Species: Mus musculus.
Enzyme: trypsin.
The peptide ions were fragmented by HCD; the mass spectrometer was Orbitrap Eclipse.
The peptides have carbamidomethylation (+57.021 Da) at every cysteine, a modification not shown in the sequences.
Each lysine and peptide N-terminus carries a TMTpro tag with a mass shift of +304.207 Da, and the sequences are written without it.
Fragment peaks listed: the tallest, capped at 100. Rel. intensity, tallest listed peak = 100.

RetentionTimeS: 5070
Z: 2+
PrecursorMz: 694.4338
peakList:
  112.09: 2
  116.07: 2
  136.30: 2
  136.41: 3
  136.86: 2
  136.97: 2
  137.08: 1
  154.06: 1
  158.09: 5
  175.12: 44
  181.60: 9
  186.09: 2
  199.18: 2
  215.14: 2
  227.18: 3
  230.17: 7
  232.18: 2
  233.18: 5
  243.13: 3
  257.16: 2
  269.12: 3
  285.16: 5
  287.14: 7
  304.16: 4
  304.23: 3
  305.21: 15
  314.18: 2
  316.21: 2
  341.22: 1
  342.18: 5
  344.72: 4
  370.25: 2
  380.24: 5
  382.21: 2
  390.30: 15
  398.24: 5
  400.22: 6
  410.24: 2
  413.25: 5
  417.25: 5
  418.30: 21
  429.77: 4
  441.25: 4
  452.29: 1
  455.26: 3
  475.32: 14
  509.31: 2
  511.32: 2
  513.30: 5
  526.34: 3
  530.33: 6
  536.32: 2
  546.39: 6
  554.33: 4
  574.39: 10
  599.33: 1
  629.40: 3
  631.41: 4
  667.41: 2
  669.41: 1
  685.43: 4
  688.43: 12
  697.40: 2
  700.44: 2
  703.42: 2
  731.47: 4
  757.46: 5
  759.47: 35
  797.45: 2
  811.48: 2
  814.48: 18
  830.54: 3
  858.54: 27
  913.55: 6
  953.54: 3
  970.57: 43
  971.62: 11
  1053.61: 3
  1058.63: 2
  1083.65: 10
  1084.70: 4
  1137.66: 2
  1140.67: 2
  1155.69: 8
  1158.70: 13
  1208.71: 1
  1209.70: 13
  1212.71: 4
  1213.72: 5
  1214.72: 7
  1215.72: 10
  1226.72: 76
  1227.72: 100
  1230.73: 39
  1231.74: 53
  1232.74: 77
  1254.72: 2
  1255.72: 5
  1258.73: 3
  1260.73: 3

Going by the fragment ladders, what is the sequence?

The neutral mass calculated from the precursor m/z 694.4338 and charge 2+ is 1386.853 Da.

y ladder from the C-terminus, baseline water + proton = 19.018:
y1 175.12: +156.10 = R
y2 304.16: +129.04 = E
y3 417.25: +113.09 = L/I
y4 530.33: +113.08 = L/I
y5 629.40: +99.07 = V
y6 700.44: +71.04 = A
y7 757.46: +57.02 = G
y8 814.48: +57.02 = G
y9 913.55: +99.07 = V
y10 970.57: +57.02 = G
Difference between MH+ and the last y ion: 417.29 = L/I with the terminal +304.21

In the b series, reading runs from the N-terminus and begins at a proton (1.007):
b1 418.30: +417.29 = L/I with the terminal +304.21
b2 475.32: +57.02 = G
b3 574.39: +99.07 = V
b4 631.41: +57.02 = G
b5 688.43: +57.02 = G
b6 759.47: +71.04 = A
b7 858.54: +99.07 = V
b8 971.62: +113.08 = L/I
b9 1084.70: +113.08 = L/I
MH+ - H2O - last b ion: 285.15 = a gap that could be E + R, or V + W

The assignment is LGVGGAVLLER, and calculation gives its mass as 1386.852 Da. The steps do not tell L from I, so the letters chosen there are not shown by the ladders.

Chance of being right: 0.99
Fragment assignments:
175.12,y1
304.16,y2
417.25,y3
530.33,y4
629.40,y5
700.44,y6
757.46,y7
814.48,y8
913.55,y9
970.57,y10
418.30,b1
475.32,b2
574.39,b3
631.41,b4
688.43,b5
759.47,b6
858.54,b7
971.62,b8
1084.70,b9
158.09,y1-NH3
287.14,y2-NH3
400.22,y3-NH3
513.30,y4-NH3
797.45,y8-NH3
953.54,y10-NH3
390.30,a1
546.39,a3
731.47,a6
830.54,a7
685.43,prec-H2O++
186.09,internal-GGA
285.16,internal-VGGA
341.22,internal-GAVL
112.09,immonium R-NH3
305.21,cleaved tag